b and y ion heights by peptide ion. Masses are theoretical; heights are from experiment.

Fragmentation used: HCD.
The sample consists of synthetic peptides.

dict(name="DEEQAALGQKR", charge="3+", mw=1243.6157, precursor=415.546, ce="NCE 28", productMz=[175.119,244.651,245.077,301.193,303.214,336.711,372.230,374.119,431.272,436.259,488.294,500.780,502.178,565.302,573.215,601.378,672.415,743.452], RelativeIntensity=[12,12,60,26,6,38,66,6,6,39,72,100,2,7,2,35,25,28], ion=["y1","y4(2+)","b2","y5(2+)","y2","y6(2+)","y7(2+)","b3","y3","y8(2+)","y4","y9(2+)","b4","y10(2+)","b5","y5","y6","y7"])

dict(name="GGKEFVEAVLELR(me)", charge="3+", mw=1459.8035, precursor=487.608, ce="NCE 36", productMz=[189.135,272.676,302.219,372.188,374.187,431.261,519.256,544.345,618.325,643.414,714.451,747.367,818.404,843.493,917.473], RelativeIntensity=[26,3,64,11,1,53,19,100,21,34,25,13,17,10,2], ion=["y1","y4(2+)","y2","b4","b7(2+)","y3","b5","y4","b6","y5","y6","b7","b8","y7","b9"])

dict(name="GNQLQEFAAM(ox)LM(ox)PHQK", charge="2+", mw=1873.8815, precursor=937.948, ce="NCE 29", productMz=[147.113,172.072,275.171,300.130,412.230,413.214,509.283,541.273,656.318,670.315,731.844,769.403,788.387,817.384,888.421,909.437,916.438,959.458,987.475,1058.512,1106.494,1205.581,1219.578,1334.623,1366.613,1462.682,1463.666,1575.766], RelativeIntensity=[5,13,16,86,15,37,100,7,18,12,5,19,9,9,8,1,18,6,31,38,3,31,4,30,3,16,16,5], ion=["y1","b2","y2","b3","y3","b4","y4","b5","y5","b6","y12(2+)","y6","y13(2+)","b7","b8","y15(2+)","y7","b9","y8","y9","b10","y10","b11","y11","b12","y12","b13","y13"])

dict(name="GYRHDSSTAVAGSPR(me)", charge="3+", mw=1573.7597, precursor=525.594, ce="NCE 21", productMz=[251.143,286.187,300.677,315.143,336.195,358.659,373.219,386.719,402.175,430.241,452.699,488.218,501.278,514.252,537.752,573.270,600.346,601.781,629.279,645.297,671.383,772.431,803.343,904.391,975.428,1074.496], RelativeIntensity=[2,2,9,2,3,5,5,1,5,77,18,96,88,3,100,80,38,7,2,2,12,3,4,4,12,2], ion=["y5(2+)","y2","y6(2+)","b5(2+)","y7(2+)","b6(2+)","y3","y8(2+)","b7(2+)","y4","b8(2+)","b9(2+)","y5","b4","b10(2+)","b11(2+)","y6","b12(2+)","b5","b13(2+)","y7","y8","b7","b8","b9","b10"])

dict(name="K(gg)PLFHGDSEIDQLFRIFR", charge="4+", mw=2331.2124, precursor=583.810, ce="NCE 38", productMz=[175.119,322.187,327.199,340.198,369.208,369.724,435.271,453.282,455.233,490.295,547.809,563.270,578.297,600.350,604.351,627.320,665.015,668.872,677.325,697.365,712.388,737.409,769.902,798.412,866.942,940.476,979.584,996.490,997.018,1045.545], RelativeIntensity=[12,2,1,3,4,2,4,4,4,52,11,2,44,10,18,15,8,6,1,45,48,1,18,100,43,28,5,1,7,4], ion=["y1","y2","y7(3+)","b2","b5(2+)","y5(2+)","y3","b3","b7(2+)","y7(2+)","y8(2+)","b9(2+)","y14(3+)","b4","y9(2+)","y15(3+)","y16(3+)","y10(2+)","b11(2+)","y17(3+)","y11(2+)","b5","y12(2+)","y13(2+)","y14(2+)","y15(2+)","y7","b8","y16(2+)","y17(2+)"])

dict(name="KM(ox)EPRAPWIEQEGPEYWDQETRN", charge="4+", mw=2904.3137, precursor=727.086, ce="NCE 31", productMz=[133.061,276.138,289.162,324.159,381.672,390.210,405.180,474.712,502.233,504.582,506.755,519.252,523.589,556.244,563.297,598.954,627.819,647.311,658.334,669.291,691.848,697.802,715.335,729.371,756.369,762.338,784.880,833.406,834.388,897.928,948.417,979.459,1012.503,1072.499,1111.480,1125.587,1130.012,1240.523,1254.630,1337.576,1511.731,1568.753], RelativeIntensity=[13,2,12,3,2,34,5,8,3,3,7,29,3,4,18,1,20,52,1,9,27,2,3,3,27,100,64,4,4,65,53,29,3,1,16,6,3,4,5,2,1,1], ion=["y1","b2","y2","y5(2+)","y6(2+)","y3","b3","y7(2+)","b4","b12(3+)","b8(2+)","y4","b13(3+)","y8(2+)","b9(2+)","b15(3+)","b10(2+)","y5","b5","y10(2+)","b11(2+)","y11(2+)","b17(3+)","b6","b12(2+)","y6","b13(2+)","b14(2+)","y20(3+)","b15(2+)","y7","b16(2+)","b8","b17(2+)","y8","b9","b18(2+)","y9","b10","y10","b12","b13"])

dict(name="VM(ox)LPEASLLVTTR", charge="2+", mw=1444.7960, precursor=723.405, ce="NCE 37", productMz=[175.119,247.111,276.167,360.195,377.214,476.283,543.811,589.367,702.451,789.483,860.520,989.563,1069.596,1086.615,1199.699], RelativeIntensity=[5,53,2,7,5,5,6,6,5,11,20,12,2,100,26], ion=["y1","b2","y2","b3","y3","y4","y10(2+)","y5","y6","y7","y8","y9","b10","y10","y11"])

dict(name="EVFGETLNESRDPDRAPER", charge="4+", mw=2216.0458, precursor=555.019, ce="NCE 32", productMz=[175.119,229.118,314.680,400.202,420.720,472.251,481.231,518.925,552.608,595.622,614.629,663.652,664.321,696.675,908.927], RelativeIntensity=[6,7,10,2,100,2,2,5,22,15,75,66,40,2,1], ion=["y1","b2","y5(2+)","y10(3+)","y7(2+)","y4","y12(3+)","y13(3+)","y14(3+)","y15(3+)","y16(3+)","y17(3+)","y11(2+)","y18(3+)","b16(2+)"])

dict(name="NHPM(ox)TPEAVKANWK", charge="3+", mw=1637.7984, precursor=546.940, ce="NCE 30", productMz=[147.113,248.602,252.109,299.126,323.687,347.652,373.221,408.740,412.174,447.692,496.197,521.788,597.245,646.367,694.356,745.436,816.473,823.340,894.377,945.515,993.446,1042.568,1143.616], RelativeIntensity=[24,3,50,5,15,3,20,13,10,9,12,16,60,100,46,40,42,38,59,11,4,18,4], ion=["y1","b4(2+)","b2","b5(2+)","y5(2+)","b6(2+)","y6(2+)","y7(2+)","b7(2+)","b8(2+)","b4","y9(2+)","b5","y5","y12(2+)","y6","y7","b7","b8","y8","b9","y9","y10"])

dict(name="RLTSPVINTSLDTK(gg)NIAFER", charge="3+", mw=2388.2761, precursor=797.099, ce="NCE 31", productMz=[175.119,270.192,278.166,304.162,327.700,371.240,384.242,441.264,451.230,458.272,491.788,496.270,522.267,546.793,604.307,635.351,654.393,660.849,699.883,704.365,749.394,754.889,767.477,811.910,820.952,868.452,877.973,881.520,934.515,982.568,991.532,1069.600,1092.580,1108.089,1182.684,1207.607,1297.711,1320.691,1398.759,1407.723,1508.770,1622.813], RelativeIntensity=[17,1,7,15,3,3,9,8,31,17,15,7,53,18,10,19,100,9,2,4,62,7,71,8,3,2,5,33,7,15,22,19,28,2,15,53,18,17,5,16,7,6], ion=["y1","b2","b5(2+)","y2","b6(2+)","b3","b7(2+)","b8(2+)","y3","b4","b9(2+)","y7(2+)","y4","y8(2+)","y9(2+)","y5","b6","y10(2+)","b13(2+)","y11(2+)","y6","y12(2+)","b7","y13(2+)","b14(2+)","y14(2+)","b15(2+)","b8","b16(2+)","b9","y7","b10","y8","b19(2+)","b11","y9","b12","y10","b13","y11","y12","y13"])